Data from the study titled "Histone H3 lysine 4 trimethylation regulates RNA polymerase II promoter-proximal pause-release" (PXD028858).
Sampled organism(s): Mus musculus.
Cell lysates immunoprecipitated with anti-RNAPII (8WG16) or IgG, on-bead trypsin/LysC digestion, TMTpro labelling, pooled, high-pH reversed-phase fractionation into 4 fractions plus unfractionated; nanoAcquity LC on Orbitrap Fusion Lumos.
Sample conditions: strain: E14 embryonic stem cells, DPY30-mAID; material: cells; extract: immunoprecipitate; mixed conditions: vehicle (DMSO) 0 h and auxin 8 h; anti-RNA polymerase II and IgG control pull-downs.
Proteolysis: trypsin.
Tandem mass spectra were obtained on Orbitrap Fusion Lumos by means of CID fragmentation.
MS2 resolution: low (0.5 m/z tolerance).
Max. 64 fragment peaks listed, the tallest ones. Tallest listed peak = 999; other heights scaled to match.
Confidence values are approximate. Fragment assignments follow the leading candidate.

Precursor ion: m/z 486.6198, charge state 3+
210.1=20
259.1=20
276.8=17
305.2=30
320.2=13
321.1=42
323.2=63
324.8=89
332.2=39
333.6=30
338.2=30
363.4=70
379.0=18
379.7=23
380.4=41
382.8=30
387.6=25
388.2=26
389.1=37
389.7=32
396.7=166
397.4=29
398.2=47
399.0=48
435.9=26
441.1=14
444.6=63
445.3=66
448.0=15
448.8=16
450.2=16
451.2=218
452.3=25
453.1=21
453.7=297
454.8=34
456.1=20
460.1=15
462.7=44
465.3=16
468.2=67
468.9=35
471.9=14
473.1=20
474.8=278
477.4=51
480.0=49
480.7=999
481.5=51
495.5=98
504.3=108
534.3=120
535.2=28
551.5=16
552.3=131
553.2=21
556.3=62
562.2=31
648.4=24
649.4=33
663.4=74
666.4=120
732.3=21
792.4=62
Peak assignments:
* 451.2 = y1 +K[+304.2071]
* 552.3 = y2 +T
* 666.4 = y3 +N
* 398.2 = y4 2+ +E
* 462.7 = y5 2+ +E
* 534.3 = b2 +TK[+304.2071]
* 663.4 = b3 +E
* 792.4 = b4 +E
* 396.7 = b4 2+
* 504.3 = b6 2+ +NT
* 648.4 = y3-H2O
* 495.5 = b6-H2O 2+
* 453.7 = b5 2+ or y5-H2O 2+
* 480.7 = parent-H2O 3+
* 452.3 = y1 isotope
* 535.2 = b2 isotope
* 553.2 = y2 isotope
What it could be:
#1 TK[+304.2071]EENTK[+304.2071] | probable
Calculated mass: 1456.8383 Da; Precursor error: -0.5 ppm; Matched intensity: 59%; Cleavages seen: 5 of 6; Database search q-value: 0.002; Source protein: RNA polymerase II-associated protein 3 (Rpap3, Q9D706); Organism: Mus musculus